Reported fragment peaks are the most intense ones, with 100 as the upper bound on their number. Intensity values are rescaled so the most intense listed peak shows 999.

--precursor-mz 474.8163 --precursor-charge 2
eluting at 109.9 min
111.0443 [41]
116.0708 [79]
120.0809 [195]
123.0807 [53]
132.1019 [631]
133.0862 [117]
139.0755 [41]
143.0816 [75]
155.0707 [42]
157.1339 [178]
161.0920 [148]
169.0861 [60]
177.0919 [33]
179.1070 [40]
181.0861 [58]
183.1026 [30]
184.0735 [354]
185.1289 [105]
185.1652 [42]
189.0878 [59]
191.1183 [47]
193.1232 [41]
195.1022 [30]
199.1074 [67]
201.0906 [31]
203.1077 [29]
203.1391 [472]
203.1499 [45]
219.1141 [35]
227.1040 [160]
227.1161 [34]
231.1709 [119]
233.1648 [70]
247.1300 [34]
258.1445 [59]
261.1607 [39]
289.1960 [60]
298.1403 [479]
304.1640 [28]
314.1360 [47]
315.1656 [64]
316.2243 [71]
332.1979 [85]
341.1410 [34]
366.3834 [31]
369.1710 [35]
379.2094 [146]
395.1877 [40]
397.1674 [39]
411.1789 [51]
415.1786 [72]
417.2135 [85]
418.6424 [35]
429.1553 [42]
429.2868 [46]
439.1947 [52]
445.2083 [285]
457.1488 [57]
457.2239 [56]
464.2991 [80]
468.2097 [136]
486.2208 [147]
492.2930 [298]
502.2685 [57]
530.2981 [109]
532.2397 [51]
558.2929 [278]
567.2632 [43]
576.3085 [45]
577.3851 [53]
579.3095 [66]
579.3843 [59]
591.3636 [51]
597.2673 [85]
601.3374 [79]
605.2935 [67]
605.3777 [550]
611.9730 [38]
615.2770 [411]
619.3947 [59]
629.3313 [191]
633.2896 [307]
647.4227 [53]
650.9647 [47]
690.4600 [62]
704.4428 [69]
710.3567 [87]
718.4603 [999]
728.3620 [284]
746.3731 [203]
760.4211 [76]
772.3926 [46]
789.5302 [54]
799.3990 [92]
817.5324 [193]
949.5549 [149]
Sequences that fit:
  AAVHIILVI (near certain)
PTMs: none
Formula: C46H81N11O10
Share of listed intensity explained: 28%
Bonds covered: 6 of 8
Taxon: Homo sapiens
Order not shown by the fragments: V3-H4
Fragment assignments: y1 (132.1019), b2 (143.0816), y2 (231.1709), b4 (379.2094), a5 (464.2991), b5 (492.2930), a6 (577.3851), b6 (605.3777), b7 (718.4603), a8 (789.5302), b8 (817.5324)

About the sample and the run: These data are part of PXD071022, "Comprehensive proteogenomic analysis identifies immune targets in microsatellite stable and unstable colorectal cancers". Sample: Homo sapiens. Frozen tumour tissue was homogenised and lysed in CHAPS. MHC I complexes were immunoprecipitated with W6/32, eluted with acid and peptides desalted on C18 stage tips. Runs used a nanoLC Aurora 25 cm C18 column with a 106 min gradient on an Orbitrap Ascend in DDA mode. Experimental condition: material: primary tumor tissue (colon); clinical group: colorectal adenocarcinoma; extract: HLA class I peptides (W6/32 immunoprecipitation). Protease digestion: not performed. Acquired on Orbitrap Ascend.